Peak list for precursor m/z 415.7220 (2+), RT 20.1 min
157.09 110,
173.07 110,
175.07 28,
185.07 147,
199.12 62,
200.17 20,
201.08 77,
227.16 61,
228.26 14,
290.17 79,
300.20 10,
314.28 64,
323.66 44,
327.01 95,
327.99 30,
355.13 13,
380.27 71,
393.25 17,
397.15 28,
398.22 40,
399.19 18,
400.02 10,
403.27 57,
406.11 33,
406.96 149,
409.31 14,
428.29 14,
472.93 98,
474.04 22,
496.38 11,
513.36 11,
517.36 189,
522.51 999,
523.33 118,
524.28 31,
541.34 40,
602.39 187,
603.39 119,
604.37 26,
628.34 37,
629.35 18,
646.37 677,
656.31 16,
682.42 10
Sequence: ALENIDR (prob. 0.99)
Modifications: none
Monoisotopic mass: 829.4294 Da
Precursor error: +0.1 ppm
Matched intensity: 41%
Bond coverage: 6 of 6
Observed mass: 829.429 Da
Annotated peaks: 157.09 -> a2+ or y1-H2O+; 175.07 -> y1+; 185.07 -> b2+; 290.17 -> y2+; 314.28 -> b3+; 323.66 -> y5++; 380.27 -> y6++; 403.27 -> y3+; 406.96 -> prec-H2O++; 428.29 -> b4+; 517.36 -> y4+; 541.34 -> b5+; 646.37 -> y5+

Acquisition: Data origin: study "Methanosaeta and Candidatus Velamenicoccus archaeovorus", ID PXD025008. The peptides result from digestion with trypsin. Data were collected with CID fragmentation on LTQ Orbitrap Velos. Expect fragment mass errors of up to 0.5 m/z.